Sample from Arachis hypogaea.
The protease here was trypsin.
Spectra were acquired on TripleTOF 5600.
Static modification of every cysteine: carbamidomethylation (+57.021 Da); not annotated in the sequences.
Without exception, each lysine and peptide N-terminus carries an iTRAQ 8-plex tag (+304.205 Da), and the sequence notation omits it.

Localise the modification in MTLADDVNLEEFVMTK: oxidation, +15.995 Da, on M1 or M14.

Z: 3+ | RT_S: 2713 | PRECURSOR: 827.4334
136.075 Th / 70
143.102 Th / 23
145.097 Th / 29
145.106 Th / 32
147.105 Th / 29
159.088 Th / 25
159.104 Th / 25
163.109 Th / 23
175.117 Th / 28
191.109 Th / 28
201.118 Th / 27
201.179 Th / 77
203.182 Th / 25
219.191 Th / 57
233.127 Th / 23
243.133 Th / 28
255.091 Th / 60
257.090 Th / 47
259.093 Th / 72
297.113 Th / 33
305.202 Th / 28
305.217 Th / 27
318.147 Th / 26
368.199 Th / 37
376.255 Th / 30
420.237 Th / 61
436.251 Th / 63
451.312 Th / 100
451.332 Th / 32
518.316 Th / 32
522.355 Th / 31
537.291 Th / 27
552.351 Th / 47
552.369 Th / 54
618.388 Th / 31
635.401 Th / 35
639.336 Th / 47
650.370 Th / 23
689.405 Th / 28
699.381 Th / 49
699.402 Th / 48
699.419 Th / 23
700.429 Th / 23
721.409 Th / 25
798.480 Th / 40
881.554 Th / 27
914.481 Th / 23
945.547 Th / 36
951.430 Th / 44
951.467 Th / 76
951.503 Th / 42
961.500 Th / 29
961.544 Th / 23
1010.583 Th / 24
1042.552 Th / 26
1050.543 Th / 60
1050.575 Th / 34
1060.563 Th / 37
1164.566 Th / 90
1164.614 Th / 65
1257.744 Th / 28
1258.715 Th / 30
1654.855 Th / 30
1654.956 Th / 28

Localized to M14: MTLADDVNLEEFVM[Oxidation]TK. Checked against b1 at 436.251, b6 at 951.467 and b8 at 1164.566: M14 fits, no fit for M1.

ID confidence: secure
Fragment annotation: b1 436.251 | y1 451.312 | b2 537.291 | y2 552.369 | y3-CH4SO 635.401 | y3 699.402 | b4 721.409 | y4 798.480 | y5 945.547 | b6 951.467 | y6-CH4SO 1010.583 | b7 1050.543 | b8 1164.566